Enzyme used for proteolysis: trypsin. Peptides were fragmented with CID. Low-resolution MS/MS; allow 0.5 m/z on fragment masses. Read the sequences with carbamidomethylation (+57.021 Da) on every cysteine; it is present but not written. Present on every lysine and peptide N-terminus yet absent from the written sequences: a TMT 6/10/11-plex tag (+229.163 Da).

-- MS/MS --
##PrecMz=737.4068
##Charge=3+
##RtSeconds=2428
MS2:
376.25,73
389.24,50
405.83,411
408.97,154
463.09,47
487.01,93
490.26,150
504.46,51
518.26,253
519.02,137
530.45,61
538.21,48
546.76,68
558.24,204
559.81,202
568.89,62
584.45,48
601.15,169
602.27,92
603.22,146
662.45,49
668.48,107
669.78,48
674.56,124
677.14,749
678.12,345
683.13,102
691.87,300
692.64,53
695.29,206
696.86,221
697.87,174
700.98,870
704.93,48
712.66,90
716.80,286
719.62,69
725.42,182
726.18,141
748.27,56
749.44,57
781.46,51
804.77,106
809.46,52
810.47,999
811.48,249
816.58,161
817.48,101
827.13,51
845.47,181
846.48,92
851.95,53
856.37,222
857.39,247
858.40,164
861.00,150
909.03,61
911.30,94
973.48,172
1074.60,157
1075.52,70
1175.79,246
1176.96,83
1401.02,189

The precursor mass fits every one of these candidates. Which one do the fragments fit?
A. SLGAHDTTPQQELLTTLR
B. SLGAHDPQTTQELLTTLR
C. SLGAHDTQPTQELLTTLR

Option B: SLGAHDPQTTQELLTTLR.

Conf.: 0.99
Assigned peaks: {"y3": 389.24, "b6++": 405.83, "y4": 490.26, "b8++": 518.26, "b4": 558.24, "b9-H2O++": 559.81, "b9++": 568.89, "y5": 603.22, "b11-H2O++": 674.56, "y12-H2O++": 691.87, "b5": 695.29, "y12++": 700.98, "y13-H2O++": 749.44, "b13++": 804.77, "b6": 810.47, "b6 M+1": 811.48, "y14++": 827.13, "y7": 845.47, "y7 M+1": 846.48, "b14-H2O++": 851.95, "b14++": 861.00, "b15++": 911.30, "y8": 973.48, "y9": 1074.60, "y9 M+1": 1075.52, "y10": 1175.79, "y10 M+1": 1176.96}